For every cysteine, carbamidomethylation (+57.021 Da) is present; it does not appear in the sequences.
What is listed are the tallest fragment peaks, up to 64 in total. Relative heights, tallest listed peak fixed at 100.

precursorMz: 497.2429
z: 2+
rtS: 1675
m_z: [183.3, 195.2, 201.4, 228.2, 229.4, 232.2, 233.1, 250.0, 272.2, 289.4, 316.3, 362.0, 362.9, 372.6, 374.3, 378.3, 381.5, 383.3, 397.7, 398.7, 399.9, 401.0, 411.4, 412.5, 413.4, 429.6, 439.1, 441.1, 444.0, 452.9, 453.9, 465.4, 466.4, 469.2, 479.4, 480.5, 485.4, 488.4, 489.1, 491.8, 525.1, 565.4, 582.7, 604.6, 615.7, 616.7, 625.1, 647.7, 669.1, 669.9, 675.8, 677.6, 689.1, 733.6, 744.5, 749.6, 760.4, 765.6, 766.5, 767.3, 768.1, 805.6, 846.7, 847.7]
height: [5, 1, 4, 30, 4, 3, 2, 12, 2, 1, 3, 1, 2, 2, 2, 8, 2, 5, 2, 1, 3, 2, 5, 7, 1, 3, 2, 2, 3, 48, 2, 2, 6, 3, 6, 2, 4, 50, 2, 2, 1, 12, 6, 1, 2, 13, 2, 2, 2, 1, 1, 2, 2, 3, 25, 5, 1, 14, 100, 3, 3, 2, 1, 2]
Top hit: KVPSGFQCA
Confidence: 99%
Mods: only the fixed ones
Explained intensity: 71%
Bonds covered: 6 of 8
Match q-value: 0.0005
Source protein: Lipid transfer protein EARLI 1 (EARLI1, Q39176)
Protein's organism: Arabidopsis thaliana
Measured neutral mass: 992.471 Da
Order not fixed by the main ion series: K1-V2, P3-S4
Ion assignments:
228.2  b2
232.2  y2-H2O
250.0  y2
378.3  y3
412.5  b4
413.4  b4 M+1
452.9  b8++
469.2  b5
488.4  precursor-H2O++
565.4  y5-NH3
616.7  b6
744.5  b7
749.6  y7-NH3
766.5  y7
767.3  y7 M+1

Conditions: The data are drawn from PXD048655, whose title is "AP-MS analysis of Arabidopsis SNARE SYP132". Source organism: Arabidopsis thaliana. Conditions of this sample: material: plasma membrane fraction, GFP-trap co-immunoprecipitate. Digested with trypsin. Measured on LTQ Orbitrap Elite (CID). The fragment scans are low resolution (about ±0.5 m/z).